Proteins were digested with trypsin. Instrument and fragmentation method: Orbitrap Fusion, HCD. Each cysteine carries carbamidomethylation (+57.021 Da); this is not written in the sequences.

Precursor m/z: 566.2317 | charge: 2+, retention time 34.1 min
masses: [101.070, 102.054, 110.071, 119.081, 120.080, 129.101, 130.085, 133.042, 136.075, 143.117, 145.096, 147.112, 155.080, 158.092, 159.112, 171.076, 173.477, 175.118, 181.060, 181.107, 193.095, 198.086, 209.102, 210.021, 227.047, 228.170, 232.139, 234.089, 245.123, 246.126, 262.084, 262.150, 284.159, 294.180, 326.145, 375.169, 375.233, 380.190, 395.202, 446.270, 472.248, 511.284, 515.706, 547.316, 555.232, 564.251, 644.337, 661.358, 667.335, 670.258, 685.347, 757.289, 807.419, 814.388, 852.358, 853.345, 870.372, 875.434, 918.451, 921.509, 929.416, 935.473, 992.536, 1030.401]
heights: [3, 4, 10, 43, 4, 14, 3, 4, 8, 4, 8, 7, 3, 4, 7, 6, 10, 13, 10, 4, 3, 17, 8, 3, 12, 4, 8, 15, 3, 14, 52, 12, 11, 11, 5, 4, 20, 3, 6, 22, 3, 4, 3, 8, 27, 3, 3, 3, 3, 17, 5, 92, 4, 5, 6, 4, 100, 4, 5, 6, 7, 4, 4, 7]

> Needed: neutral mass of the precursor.
1130.449 Da = 2 × (m/z − 1.00728).

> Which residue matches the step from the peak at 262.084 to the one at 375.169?
gap=113.085; residue=leucine or isoleucine (L/I); residue mass=113.084

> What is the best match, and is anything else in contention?
1) TCLSDCYGR (confidence 99%)

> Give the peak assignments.
y_7	870.37
y_6	757.29
b_2	262.08
y_4	555.23
y_5	670.26
a_2	234.09
y_1	175.12
y_2	232.14
immonium Y	136.08
y_8	1030.40
y_3	395.20
y_7-H2O	852.36
b_3	375.17
y_1-NH3	158.09
immonium C(cam)	133.04
y_7-NH3	853.35
y_8^2	515.71

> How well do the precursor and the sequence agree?
Calc. m/z 566.2315, error +0.3 ppm.

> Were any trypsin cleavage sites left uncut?
Count: 0.

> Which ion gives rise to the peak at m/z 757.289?
m/z 757.289: y_6, the last 6 residues (SDCYGR), charge 1+.

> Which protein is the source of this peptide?
Tenascin (H4Q32_003375, A0ABQ8MQB5), residues 443 to 451; number of other genes with the same peptide: 2.